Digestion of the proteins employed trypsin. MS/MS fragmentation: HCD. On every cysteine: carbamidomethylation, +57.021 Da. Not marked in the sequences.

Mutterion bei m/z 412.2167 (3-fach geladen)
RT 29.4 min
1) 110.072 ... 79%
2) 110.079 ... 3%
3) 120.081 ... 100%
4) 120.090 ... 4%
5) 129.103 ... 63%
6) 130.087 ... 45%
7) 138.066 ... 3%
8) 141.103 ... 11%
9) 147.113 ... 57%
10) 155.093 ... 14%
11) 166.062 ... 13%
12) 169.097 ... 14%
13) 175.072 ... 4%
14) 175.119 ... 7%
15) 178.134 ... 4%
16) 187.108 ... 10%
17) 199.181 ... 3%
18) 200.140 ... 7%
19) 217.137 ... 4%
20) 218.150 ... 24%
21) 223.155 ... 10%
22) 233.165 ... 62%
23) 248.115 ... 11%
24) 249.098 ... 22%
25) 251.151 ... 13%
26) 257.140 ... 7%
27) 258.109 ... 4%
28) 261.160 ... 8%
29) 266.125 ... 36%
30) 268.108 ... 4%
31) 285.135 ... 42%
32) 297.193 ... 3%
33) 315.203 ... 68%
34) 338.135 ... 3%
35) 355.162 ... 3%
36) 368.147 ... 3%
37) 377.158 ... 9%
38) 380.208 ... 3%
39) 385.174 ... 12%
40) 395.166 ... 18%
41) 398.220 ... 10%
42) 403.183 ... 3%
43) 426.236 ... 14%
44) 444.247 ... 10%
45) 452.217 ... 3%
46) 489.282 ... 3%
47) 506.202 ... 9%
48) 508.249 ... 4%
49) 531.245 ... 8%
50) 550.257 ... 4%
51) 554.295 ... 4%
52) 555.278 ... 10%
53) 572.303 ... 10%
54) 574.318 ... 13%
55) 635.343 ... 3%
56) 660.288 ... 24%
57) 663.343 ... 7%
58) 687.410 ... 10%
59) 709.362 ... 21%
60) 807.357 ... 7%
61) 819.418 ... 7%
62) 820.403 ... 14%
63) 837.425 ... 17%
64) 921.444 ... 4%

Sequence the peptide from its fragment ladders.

The neutral mass calculated from the precursor m/z 412.2167 and charge 3+ is 1233.628 Da.

y series, reading in from the C-terminus, initial value water plus a proton (19.018):
y1 147.113: +128.095 = K
y2 218.150: +71.037 = A
y3 315.203: +97.053 = P
y4 444.247: +129.044 = E
y5 572.303: +128.056 = Q
y6 709.362: +137.059 = H
y7 837.425: +128.063 = Q
Delta (MH+ - last y): 397.21 = a stretch that the mass alone does not identify

b ladder as read from the N-terminus, with a proton (1.007) as the base:
b2 261.160: +260.153 = perhaps F + L/I (order unknown)
b3 398.220: +137.060 = H
b5 663.343: +265.123 = perhaps H + Q (order unknown)

Combined: <gap 260.153>HQHQEPAK. These steps give only the mass of each gap.

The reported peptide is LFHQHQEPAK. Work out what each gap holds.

LF weighs 260.152, for the gap of 260.153.
Its calculated mass is 1233.625 Da, and the precursor gives 1233.628.

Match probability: 0.99
Annotation:
mz,ion
110.072,Imm-H
120.081,Imm-F
129.103,y1-H2O
130.087,y1-NH3
141.103,int(PA-CO)
147.113,y1
169.097,int(PA)
200.140,y2-H2O
218.150,y2
233.165,a2
257.140,int(FH-CO)
258.109,int(QE)
261.160,b2
266.125,int(HQ)
285.135,int(FH)
297.193,y3-H2O
315.203,y3
355.162,int(QEP)
377.158,int(HQE-H2O)
380.208,b3-H2O
395.166,int(HQE)
398.220,b3
403.183,int(HQH)
426.236,y4-H2O
444.247,y4
531.245,int(HQHQ)
550.257,int(FHQH)
554.295,y5-H2O
555.278,y5-NH3
572.303,y5
635.343,a5
663.343,b5
709.362,y6
819.418,y7-H2O
820.403,y7-NH3
837.425,y7